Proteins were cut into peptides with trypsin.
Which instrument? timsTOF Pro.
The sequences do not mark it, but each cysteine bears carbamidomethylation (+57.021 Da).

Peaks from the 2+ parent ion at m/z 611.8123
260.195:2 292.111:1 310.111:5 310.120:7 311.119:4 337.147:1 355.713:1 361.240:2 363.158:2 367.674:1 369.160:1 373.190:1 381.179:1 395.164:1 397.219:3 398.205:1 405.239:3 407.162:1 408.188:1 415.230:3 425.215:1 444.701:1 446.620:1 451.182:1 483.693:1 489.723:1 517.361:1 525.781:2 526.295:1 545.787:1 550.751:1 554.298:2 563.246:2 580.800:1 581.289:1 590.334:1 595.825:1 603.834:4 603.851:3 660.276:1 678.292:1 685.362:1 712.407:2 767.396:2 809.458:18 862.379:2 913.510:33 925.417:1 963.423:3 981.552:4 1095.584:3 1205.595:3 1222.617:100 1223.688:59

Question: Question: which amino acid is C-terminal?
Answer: Lysine [K].

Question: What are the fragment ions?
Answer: y2 = 260.20 | y3 = 361.24 | y9 = 913.51 | y10 2+ = 525.78 | y11 2+ = 554.30 | b3 = 310.11 | b4 = 407.16 | b6 = 563.25 | b9 = 862.38 | b10 = 963.42 | y11-NH3 2+ = 545.79 | b7-NH3 = 660.28 | precursor = 1222.62

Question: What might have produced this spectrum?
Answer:
#1 DGHPGVNGQTLK [99%]
Further peaks fit a co-eluting peptide: KNATPPGQAALR [z=2] - b4 = 415.23 | y7 = 712.41 | y8 = 809.46 | y11 = 1095.58